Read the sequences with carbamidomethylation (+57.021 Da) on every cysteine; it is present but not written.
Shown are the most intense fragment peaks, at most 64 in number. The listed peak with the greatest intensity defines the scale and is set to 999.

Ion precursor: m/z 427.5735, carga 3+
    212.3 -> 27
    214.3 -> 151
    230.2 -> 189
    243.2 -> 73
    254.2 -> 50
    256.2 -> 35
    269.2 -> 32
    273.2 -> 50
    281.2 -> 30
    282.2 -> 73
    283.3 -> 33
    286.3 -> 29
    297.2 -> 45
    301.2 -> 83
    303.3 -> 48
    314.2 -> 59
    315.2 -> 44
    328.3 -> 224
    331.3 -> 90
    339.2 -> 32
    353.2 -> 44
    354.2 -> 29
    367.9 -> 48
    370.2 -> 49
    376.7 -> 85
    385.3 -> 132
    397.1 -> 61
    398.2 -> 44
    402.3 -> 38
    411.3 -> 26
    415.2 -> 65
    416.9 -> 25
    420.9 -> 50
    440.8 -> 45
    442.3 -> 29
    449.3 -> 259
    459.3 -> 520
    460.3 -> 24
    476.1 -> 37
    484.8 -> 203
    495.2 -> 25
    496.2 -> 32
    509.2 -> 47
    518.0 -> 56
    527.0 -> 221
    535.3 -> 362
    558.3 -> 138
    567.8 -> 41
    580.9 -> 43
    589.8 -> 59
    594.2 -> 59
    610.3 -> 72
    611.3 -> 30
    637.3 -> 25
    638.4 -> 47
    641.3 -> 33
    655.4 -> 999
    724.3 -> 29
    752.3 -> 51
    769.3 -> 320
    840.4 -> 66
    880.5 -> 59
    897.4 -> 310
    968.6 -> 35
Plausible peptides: {"KNRLQEEHVK": "high, 90%"}
Modified residues: none
Elemental formula: C54H93N19O17
Calculated mass: 1279.6997 Da
Error: -0.8 ppm
Matched intensity: 11%
Source protein: Dynamin-like protein A (dynA, P54159)
Protein's organism: Bacillus subtilis
Precursor neutral mass: 1279.699 Da
Stretches of unproven order: K1-N2, R3-Q5, E6-K10
Marked peaks:
* 769.3 = y(6) or b(6)
* 214.3 = b(5)³⁺ or y(5)³⁺
* 385.3 = y(6)²⁺ or b(6)²⁺
* 243.2 = b(2)
* 641.3 = y(5)

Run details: The sample comes from Bacillus subtilis subsp. subtilis NCIB 3610 = ATCC 6051 = DSM 10. The proteins had been digested by trypsin. Ion dissociation was performed by HCD. The fragment scans are low resolution (about ±0.5 m/z).